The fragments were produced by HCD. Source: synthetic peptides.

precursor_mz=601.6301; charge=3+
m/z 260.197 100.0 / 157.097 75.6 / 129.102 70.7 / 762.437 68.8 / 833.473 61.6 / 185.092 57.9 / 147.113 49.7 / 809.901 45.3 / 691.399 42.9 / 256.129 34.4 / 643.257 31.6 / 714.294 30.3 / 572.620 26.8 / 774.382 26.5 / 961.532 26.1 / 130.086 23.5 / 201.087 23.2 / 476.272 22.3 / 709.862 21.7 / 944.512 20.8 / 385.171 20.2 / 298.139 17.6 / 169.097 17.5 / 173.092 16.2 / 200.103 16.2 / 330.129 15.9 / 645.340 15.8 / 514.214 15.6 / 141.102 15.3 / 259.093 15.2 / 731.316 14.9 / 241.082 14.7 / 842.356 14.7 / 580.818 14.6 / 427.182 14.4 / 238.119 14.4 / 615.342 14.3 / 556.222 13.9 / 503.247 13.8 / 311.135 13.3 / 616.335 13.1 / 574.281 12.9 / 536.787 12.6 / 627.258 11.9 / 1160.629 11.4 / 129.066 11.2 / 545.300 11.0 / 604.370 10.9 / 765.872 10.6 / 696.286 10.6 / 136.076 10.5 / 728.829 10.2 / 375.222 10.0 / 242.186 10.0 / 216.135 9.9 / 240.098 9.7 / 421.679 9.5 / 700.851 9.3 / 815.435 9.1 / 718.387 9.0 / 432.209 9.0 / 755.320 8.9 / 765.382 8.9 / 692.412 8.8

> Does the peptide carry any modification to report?
No.

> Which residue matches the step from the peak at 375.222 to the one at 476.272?
The residue mass of threonine (T) is 101.048, which matches the gap of 101.050.

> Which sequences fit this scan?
{"SPAEEEAQQAASKTDLK": 0.95}

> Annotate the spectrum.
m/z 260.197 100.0 [y2] / 157.097 75.6 [a2] / 129.102 70.7 [y1-H2O] / 762.437 68.8 [y7] / 833.473 61.6 [y8] / 185.092 57.9 [b2] / 147.113 49.7 [y1] / 809.901 45.3 [y15^2+] / 691.399 42.9 [y6] / 256.129 34.4 [b3] / 643.257 31.6 [b6] / 714.294 30.3 [b7] / 572.620 26.8 [y16^3+] / 774.382 26.5 [y14^2+] / 961.532 26.1 [y9] / 130.086 23.5 [y1-NH3] / 201.087 23.2 [internal-AE] / 476.272 22.3 [y4] / 709.862 21.7 [y13^2+] / 944.512 20.8 [y9-NH3] / 385.171 20.2 [b4] / 298.139 17.6 [internal-PAE] / 169.097 17.5 [internal-PA] / 173.092 16.2 [internal-AE-CO] / 200.103 16.2 [internal-AQ] / 330.129 15.9 [internal-AEE] / 645.340 15.8 [y12^2+] / 514.214 15.6 [b5] / 141.102 15.3 [internal-PA-CO] / 259.093 15.2 [internal-EE] / 731.316 14.9 [unassigned] / 241.082 14.7 [internal-EE-H2O] / 842.356 14.7 [b8] / 580.818 14.6 [y11^2+] / 427.182 14.4 [internal-PAEE] / 238.119 14.4 [b3-H2O] / 615.342 14.3 [unassigned] / 556.222 13.9 [internal-PAEEE] / 503.247 13.8 [unassigned] / 311.135 13.3 [unassigned] / 616.335 13.1 [unassigned] / 574.281 12.9 [unassigned] / 536.787 12.6 [y10-NH3^2+] / 627.258 11.9 [internal-PAEEEA] / 1160.629 11.4 [y11] / 129.066 11.2 [unassigned] / 545.300 11.0 [y10^2+] / 604.370 10.9 [y5] / 765.872 10.6 [y14-NH3^2+] / 696.286 10.6 [b7-H2O] / 136.076 10.5 [unassigned] / 728.829 10.2 [unassigned] / 375.222 10.0 [y3] / 242.186 10.0 [y2-H2O] / 216.135 9.9 [internal-SK] / 240.098 9.7 [unassigned] / 421.679 9.5 [unassigned] / 700.851 9.3 [y13-H2O^2+] / 815.435 9.1 [unassigned] / 718.387 9.0 [unassigned] / 432.209 9.0 [internal-SKTD] / 755.320 8.9 [unassigned] / 765.382 8.9 [y14-H2O^2+] / 692.412 8.8 [unassigned]